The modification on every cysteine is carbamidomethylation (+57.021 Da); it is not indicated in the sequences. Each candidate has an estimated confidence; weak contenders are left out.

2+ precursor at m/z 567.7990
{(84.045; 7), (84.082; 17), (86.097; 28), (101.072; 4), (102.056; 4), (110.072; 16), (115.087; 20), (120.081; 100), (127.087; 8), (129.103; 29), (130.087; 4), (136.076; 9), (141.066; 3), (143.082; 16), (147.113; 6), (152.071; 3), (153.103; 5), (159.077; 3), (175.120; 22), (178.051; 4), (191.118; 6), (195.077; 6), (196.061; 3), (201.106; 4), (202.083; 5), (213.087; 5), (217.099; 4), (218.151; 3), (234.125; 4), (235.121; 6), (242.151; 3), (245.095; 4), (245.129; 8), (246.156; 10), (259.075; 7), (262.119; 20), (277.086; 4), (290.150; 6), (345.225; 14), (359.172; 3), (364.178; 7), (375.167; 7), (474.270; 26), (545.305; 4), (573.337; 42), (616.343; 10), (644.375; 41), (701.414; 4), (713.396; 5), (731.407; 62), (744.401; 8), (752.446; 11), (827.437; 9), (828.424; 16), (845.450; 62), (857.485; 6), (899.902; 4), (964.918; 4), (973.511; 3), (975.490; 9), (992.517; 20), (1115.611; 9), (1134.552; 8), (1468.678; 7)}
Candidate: AAFNSAVEAVR (0.99)
Modifications: none; Calculated mass: 1133.5829 Da; Backbone bonds with an ion: 8 of 10; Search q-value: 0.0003; Source protein: alcohol dehydrogenase (adhP, A0A7H8UGY9); Residues: 240-250; Taxon: Enterobacter cloacae; Order taken from the database: A9-V10
Peaks accounted for: 84.045: imm. E-H2O, 102.056: imm. E, 115.087: a2, 120.081: imm. F, 141.066: int(SA-H2O), 143.082: b2, 159.077: int(SA), 175.120: y1, 202.083: int(NS), 234.125: int(FN-CO), 262.119: int(FN), 290.150: b3, 345.225: y3, 474.270: y4, 573.337: y5, 644.375: y6, 713.396: y7-H2O, 731.407: y7, 827.437: y8-H2O, 828.424: y8-NH3, 845.450: y8, 975.490: y9-NH3, 992.517: y9

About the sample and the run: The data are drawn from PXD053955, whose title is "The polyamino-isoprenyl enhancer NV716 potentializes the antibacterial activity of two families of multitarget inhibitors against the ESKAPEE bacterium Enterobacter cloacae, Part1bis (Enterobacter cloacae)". The sample analysed here came from Enterobacter cloacae. Sample conditions: strain: ATCC 23355; material: cell lysate; extract: streptavidin enrichment of click-labelled proteins. The protease here was trypsin. The instrument in this experiment was Q Exactive Plus. Where isotope peaks gave a fragment's charge, it was converted to its singly charged m/z.